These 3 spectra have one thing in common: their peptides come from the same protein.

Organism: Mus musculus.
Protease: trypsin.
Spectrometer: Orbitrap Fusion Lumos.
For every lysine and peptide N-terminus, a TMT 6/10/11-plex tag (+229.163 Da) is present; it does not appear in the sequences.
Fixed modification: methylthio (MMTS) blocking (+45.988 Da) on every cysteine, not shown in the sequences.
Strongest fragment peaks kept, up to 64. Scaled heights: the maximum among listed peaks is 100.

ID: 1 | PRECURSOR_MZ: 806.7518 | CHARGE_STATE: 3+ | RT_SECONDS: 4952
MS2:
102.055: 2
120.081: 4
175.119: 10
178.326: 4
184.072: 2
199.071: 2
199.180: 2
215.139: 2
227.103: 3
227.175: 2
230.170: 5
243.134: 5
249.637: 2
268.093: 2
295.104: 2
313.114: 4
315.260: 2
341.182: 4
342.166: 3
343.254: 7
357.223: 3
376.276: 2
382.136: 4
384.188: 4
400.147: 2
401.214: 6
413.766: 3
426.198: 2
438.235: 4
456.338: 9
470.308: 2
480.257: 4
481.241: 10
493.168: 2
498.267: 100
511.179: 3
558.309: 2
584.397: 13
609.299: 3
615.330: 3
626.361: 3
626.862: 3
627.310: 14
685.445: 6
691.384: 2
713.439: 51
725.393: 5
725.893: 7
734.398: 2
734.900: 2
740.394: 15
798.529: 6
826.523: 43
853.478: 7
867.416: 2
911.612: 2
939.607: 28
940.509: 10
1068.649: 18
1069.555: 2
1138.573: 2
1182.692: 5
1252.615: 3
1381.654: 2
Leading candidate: LLQEILENS[Phospho]ESLLEPPER
How sure: very high
Peak identities:
* 102.055 = imm(E)
* 175.119 = y1
* 199.180 = internal-IL-CO
* 215.139 = internal-EI-CO
* 227.103 = internal-EP
* 227.175 = internal-IL
* 230.170 = cleaved tag
* 243.134 = internal-EI
* 249.637 = y4^2
* 315.260 = a1
* 343.254 = b1
* 384.188 = y3-NH3
* 401.214 = y3
* 456.338 = b2
* 480.257 = y4-H2O
* 481.241 = y4-NH3
* 498.267 = y4
* 584.397 = b3
* 609.299 = y5-H2O
* 627.310 = y5
* 685.445 = a4
* 713.439 = b4
* 740.394 = y6
* 798.529 = a5
* 826.523 = b5
* 853.478 = y7
* 911.612 = a6
* 939.607 = b6
* 940.509 = y8
* 1068.649 = b7
* 1069.555 = y9
* 1138.573 = y10-H3PO4
* 1182.692 = b8
* 1252.615 = y11-H3PO4
* 1381.654 = y12-H3PO4

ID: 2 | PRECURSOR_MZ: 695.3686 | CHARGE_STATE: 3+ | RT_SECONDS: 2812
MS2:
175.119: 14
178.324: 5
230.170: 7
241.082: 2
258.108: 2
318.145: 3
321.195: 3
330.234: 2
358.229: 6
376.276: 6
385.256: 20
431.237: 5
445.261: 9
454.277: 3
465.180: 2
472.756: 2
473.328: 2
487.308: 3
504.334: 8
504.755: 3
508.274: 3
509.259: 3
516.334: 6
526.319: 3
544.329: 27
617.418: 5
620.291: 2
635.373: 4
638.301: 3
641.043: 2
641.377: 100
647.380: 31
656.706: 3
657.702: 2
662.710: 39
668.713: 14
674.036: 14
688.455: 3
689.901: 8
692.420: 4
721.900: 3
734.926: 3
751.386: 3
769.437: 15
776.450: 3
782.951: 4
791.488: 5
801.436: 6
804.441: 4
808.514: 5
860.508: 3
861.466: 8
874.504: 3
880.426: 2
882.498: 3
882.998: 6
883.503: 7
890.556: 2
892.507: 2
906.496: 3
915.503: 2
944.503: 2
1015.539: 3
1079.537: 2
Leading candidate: QSVPYGM[Oxidation]AVVVRS[Phospho]PLR
How sure: very high
Peak identities:
* 175.119 = y1
* 230.170 = cleaved tag
* 318.145 = internal-PYG
* 330.234 = a1
* 358.229 = b1
* 385.256 = y3
* 445.261 = b2
* 454.277 = y4-H3PO4
* 465.180 = internal-PYGM[Oxidation]
* 516.334 = a3
* 526.319 = b3-H2O
* 544.329 = b3
* 641.377 = b4
* 662.710 = parent-H3PO4^3
* 674.036 = parent-CH4SO^3
* 721.900 = y13-H3PO4^2
* 776.450 = a5
* 801.436 = b13-H3PO4^2
* 804.441 = b5
* 808.514 = y7-H3PO4
* 861.466 = b6
* 906.496 = y7
* 944.503 = b7-CH4SO
* 1015.539 = b8-CH4SO
* 1079.537 = b8

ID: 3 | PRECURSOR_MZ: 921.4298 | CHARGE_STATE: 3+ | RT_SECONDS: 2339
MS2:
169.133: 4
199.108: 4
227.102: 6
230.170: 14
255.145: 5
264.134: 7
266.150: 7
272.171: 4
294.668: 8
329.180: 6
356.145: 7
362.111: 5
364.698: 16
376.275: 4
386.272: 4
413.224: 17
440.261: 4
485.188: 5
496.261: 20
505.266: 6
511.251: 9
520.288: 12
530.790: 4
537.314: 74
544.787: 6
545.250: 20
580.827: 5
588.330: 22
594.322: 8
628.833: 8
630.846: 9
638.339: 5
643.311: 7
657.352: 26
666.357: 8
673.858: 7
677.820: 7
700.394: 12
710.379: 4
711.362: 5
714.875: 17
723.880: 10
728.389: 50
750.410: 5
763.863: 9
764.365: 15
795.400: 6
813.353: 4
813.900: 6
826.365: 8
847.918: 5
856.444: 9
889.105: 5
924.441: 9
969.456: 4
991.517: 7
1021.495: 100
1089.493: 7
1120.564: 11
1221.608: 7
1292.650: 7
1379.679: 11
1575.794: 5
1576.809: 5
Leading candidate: RSDS[Phospho]APPS[Phospho]PVSATVPEEEPPAPR
How sure: very high
Peak identities:
* 199.108 = internal-PE-CO
* 227.102 = internal-PE
* 230.170 = cleaved tag
* 255.145 = y2-NH3
* 266.150 = internal-APP
* 272.171 = y2
* 294.668 = b3^2
* 329.180 = b4-H3PO4^2
* 356.145 = internal-PEE
* 362.111 = internal-PPS[Phospho]
* 364.698 = b5-H3PO4^2
* 386.272 = b1
* 413.224 = b6-H3PO4^2
* 440.261 = y4
* 485.188 = internal-PEEE
* 511.251 = y9^2
* 520.288 = y5-NH3
* 537.314 = y5
* 545.250 = b8-H3PO4^2
* 588.330 = b3
* 643.311 = b10-H3PO4^2
* 657.352 = b4-H3PO4
* 666.357 = y6
* 728.389 = b5-H3PO4
* 795.400 = y7
* 826.365 = b5
* 924.441 = y8
* 1021.495 = y9
* 1089.493 = b8-H3PO4
* 1120.564 = y10
* 1221.608 = y11
* 1292.650 = y12
* 1379.679 = y13
* 1575.794 = y15
* 1576.809 = y15 13C

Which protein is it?
Junctophilin-2 (Jph2, Q9ET78).

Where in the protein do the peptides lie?
QSVPYGMAVVVRSPLR (145-160), LLQEILENSESLLEPPER (432-449), RSDSAPPSPVSATVPEEEPPAPR (590-612).

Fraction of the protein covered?
Residue count: 57 covered of 696 total (8%).